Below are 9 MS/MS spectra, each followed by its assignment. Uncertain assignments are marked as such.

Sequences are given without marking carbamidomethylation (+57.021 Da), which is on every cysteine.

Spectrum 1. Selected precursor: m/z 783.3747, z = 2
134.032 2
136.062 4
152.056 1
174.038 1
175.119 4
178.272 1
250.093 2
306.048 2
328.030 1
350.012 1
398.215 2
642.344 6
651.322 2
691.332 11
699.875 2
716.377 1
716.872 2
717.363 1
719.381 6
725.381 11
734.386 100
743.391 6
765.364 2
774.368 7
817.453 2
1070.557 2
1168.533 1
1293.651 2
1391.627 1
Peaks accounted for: nothing assigned
Interpretation: not identified

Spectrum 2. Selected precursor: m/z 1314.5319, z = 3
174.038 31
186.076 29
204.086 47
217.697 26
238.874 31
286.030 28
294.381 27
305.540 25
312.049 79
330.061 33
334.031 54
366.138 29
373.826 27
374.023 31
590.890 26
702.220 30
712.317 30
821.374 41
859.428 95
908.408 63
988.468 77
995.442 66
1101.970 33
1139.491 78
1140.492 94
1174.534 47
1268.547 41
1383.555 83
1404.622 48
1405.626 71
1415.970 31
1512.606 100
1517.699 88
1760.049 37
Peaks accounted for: nothing assigned
Interpretation: no reliable match

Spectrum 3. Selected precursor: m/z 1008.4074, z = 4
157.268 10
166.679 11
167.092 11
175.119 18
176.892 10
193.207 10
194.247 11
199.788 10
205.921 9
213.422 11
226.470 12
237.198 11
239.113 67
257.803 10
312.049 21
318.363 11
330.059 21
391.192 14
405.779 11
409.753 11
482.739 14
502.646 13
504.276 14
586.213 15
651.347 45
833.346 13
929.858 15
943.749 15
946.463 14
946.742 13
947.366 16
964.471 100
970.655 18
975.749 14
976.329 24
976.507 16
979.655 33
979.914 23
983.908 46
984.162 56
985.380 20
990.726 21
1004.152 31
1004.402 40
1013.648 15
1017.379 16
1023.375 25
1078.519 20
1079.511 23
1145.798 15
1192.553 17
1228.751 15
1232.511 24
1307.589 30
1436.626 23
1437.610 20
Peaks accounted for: nothing assigned
Interpretation: unassigned

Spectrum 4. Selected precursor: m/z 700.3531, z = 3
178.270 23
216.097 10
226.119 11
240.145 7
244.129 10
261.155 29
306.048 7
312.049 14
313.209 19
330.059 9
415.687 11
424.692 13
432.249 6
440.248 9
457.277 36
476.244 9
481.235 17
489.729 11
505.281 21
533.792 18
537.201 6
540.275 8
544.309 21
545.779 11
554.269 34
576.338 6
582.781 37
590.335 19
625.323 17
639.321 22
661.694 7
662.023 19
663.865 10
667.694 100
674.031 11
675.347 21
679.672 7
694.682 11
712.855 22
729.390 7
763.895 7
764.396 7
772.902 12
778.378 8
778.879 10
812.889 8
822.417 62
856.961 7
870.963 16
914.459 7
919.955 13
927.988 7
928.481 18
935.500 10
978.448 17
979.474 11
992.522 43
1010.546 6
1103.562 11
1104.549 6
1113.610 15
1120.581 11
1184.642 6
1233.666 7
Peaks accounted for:
261.155	y(2)
457.277	y(4)
544.309	y(5)
675.347	y(6)
822.417	y(7)
935.500	y(8)
992.522	y(9)
1120.581	y(10)
1233.666	y(11)
313.209	b(2)
979.474	b(8)
554.269	b(9)++
582.781	b(10)++
639.321	b(11)++
712.855	b(12)++
778.378	b(13)++
919.955	b(16)++
244.129	y(2)-NH3
440.248	y(4)-NH3
1103.562	y(10)-NH3
240.145	b(4)-H3PO4++
424.692	b(7)-H2O++
481.235	b(8)-H2O++
505.281	b(9)-H3PO4++
533.792	b(10)-H3PO4++
590.335	b(11)-H3PO4++
663.865	b(12)-H3PO4++
729.390	b(13)-H3PO4++
772.902	b(14)-H3PO4++
812.889	b(14)-H2O++
870.963	b(16)-H3PO4++
927.988	b(17)-H3PO4++
667.694	parent-H3PO4+++
694.682	parent-NH3+++
778.879	b(13)++ iso1
1104.549	y(10)-NH3 iso1
Interpretation: RRPS(+79.97)TTSLQGIFMSPVNK
Assignment confidence: low
Next best: RRPSTTS(+79.97)LQGIFMSPVNK - very low; RRPST(+79.97)TSLQGIFMSPVNK - very low; RRPSTT(+79.97)SLQGIFMSPVNK - very low
The site of the modification is ambiguous.

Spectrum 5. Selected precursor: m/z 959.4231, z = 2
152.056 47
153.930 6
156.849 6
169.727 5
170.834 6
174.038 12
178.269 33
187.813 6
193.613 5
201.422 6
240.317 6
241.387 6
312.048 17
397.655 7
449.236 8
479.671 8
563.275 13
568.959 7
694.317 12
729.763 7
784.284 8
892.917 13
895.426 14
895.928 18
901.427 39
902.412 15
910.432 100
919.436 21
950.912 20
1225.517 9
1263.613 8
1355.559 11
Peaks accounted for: nothing assigned
Interpretation: unknown

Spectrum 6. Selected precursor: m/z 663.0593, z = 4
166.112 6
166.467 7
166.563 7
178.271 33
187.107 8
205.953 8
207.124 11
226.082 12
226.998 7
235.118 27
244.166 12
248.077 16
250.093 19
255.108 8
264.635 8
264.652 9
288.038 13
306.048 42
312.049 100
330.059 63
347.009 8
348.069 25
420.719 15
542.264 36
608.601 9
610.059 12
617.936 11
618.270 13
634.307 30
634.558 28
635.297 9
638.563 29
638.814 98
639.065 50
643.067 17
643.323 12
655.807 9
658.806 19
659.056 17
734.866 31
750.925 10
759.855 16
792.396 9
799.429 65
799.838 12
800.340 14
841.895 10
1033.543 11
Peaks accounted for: nothing assigned
Interpretation: not identified

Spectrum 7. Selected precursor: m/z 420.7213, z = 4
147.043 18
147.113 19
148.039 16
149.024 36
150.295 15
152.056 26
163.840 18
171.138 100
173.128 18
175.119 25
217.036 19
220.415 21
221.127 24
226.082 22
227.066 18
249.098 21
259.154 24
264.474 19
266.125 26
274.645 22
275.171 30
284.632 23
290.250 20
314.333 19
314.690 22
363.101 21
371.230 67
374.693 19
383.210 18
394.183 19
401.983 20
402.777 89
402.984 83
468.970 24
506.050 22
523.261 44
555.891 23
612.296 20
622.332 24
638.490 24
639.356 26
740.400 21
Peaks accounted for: nothing assigned
Interpretation: not identified

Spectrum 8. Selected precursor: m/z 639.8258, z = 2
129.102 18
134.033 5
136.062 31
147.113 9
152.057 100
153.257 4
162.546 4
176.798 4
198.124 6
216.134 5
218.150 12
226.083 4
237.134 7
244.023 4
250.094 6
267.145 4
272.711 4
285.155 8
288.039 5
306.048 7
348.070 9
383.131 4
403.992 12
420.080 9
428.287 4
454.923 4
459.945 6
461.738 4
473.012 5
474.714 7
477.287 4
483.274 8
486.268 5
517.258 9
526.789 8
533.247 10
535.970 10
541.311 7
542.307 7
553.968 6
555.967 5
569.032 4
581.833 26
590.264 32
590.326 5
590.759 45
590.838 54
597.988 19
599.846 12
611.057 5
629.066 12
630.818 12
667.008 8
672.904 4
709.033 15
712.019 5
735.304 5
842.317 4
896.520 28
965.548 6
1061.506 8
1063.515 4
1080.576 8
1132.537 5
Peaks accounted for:
147.113	y(1)
218.150	y(2)
428.287	y(4)
896.520	y(8)
1063.515	y(9)
216.134	b(2)
383.131	b(3)
474.714	b(8)++
1061.506	b(9)
1132.537	b(10)
129.102	y(1)-H2O
965.548	y(9)-H3PO4
483.274	y(9)-H3PO4++
526.789	y(10)-H3PO4++
198.124	b(2)-H2O
285.155	b(3)-H3PO4
590.264	b(5)-H2O
590.838	parent-H3PO4++
630.818	parent-H2O++
Interpretation: KSS(+79.97)PKENPIAK
Assignment confidence: very high
Next best: none

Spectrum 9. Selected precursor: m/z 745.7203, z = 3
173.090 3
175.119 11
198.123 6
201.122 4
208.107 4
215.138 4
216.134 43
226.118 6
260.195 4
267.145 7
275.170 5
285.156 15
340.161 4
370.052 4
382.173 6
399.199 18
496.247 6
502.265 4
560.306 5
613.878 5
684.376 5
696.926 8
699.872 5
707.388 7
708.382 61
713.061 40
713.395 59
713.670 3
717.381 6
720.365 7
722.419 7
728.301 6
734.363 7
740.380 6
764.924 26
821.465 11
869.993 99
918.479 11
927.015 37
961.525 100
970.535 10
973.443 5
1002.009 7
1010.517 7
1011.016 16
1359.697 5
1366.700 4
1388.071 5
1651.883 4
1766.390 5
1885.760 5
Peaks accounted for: nothing assigned
Interpretation: unidentified

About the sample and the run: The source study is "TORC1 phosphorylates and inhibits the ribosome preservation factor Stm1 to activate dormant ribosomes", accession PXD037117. The study's record names Saccharomyces cerevisiae and Homo sapiens. Spectra were acquired on Orbitrap Fusion Lumos.